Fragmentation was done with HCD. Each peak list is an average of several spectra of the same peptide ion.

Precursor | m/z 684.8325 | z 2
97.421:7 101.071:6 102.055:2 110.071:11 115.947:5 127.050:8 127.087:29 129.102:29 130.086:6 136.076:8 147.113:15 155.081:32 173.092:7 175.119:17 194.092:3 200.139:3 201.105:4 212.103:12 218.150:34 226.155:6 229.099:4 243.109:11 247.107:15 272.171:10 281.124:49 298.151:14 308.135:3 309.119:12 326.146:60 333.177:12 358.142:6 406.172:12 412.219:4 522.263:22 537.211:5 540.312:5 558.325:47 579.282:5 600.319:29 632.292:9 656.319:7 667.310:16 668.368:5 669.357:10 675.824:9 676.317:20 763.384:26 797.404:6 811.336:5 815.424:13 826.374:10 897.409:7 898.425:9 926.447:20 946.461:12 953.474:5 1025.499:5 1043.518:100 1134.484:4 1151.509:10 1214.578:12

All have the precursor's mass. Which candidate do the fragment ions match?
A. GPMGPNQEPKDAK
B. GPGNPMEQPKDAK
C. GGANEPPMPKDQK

Result: B, GPGNPMEQPKDAK. Per candidate, the matched b and y ions number 10 for A, 16 for B and 2 for C.

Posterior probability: 99%
Annotation:
| m/z | ion |
|---|---|
| 101.071 | Imm-Q |
| 102.055 | Imm-E |
| 127.087 | a2+ |
| 129.102 | y1-H2O+ |
| 130.086 | y1-NH3+ |
| 147.113 | y1+ |
| 155.081 | b2+ |
| 194.092 | b3-H2O+ |
| 200.139 | y2-H2O+ |
| 201.105 | int PM-CO |
| 212.103 | b3+ |
| 218.150 | y2+ |
| 226.155 | int PK |
| 229.099 | int PM |
| 298.151 | a4+ |
| 308.135 | b4-H2O+ |
| 309.119 | b4-NH3+ |
| 326.146 | b4+ |
| 333.177 | y3+ |
| 358.142 | int PME |
| 406.172 | b5-NH3+ |
| 412.219 | int PKDA |
| 522.263 | y9++ |
| 537.211 | b6-NH3+ |
| 540.312 | y5-H2O+ |
| 558.325 | y5+ |
| 579.282 | y10++ |
| 656.319 | y12++ |
| 668.368 | y6-H2O+ |
| 669.357 | y6-NH3+ |
| 675.824 | precursor-H2O++ |
| 676.317 | precursor-NH3++ |
| 811.336 | b8+ |
| 815.424 | y7+ |
| 946.461 | y8+ |
| 1025.499 | y9-H2O+ |
| 1043.518 | y9+ |
| 1134.484 | b11-NH3+ |
| 1151.509 | b11+ |
| 1214.578 | y11+ |